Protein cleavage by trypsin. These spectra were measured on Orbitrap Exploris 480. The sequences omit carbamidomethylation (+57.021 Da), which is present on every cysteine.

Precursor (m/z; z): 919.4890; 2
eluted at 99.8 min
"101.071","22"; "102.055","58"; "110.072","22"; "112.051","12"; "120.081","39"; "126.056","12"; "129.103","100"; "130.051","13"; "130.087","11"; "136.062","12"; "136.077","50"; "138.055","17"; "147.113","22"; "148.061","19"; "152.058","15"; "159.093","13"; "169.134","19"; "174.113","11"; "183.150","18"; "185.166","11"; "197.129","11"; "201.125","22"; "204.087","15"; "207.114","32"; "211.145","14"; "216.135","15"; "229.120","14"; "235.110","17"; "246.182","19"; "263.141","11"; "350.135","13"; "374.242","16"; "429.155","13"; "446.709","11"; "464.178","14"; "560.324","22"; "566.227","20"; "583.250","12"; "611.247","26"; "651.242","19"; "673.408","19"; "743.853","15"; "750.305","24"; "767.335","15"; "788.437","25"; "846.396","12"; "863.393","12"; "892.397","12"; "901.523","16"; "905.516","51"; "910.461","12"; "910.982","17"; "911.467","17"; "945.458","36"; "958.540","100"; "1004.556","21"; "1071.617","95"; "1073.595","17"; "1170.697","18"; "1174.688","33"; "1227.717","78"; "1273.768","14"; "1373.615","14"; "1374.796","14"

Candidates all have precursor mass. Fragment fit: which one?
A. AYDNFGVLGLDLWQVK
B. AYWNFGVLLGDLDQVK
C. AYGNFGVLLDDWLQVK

Select A (AYDNFGVLGLDLWQVK).

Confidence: high, 99%
Annotation: y1 147.113; y2 246.182; y3 374.242; y4 560.324; y5 673.408; y6 788.437; y7 901.523; y8 958.540; y9 1071.617; y10 1170.697; y11 1227.717; y12 1374.796; b2 235.110; b3 350.135; b4 464.178; b5 611.247; b7 767.335; y1-H2O 129.103; y1-NH3 130.087; b6-NH3 651.242; b7-NH3 750.305; b8-NH3 863.393; a2 207.114; precursor-NH3 2+ 910.982; int(LD-CO) 201.125; int(LD) 229.120; imm Q 101.071; imm F 120.081; imm Y 136.077; imm W 159.093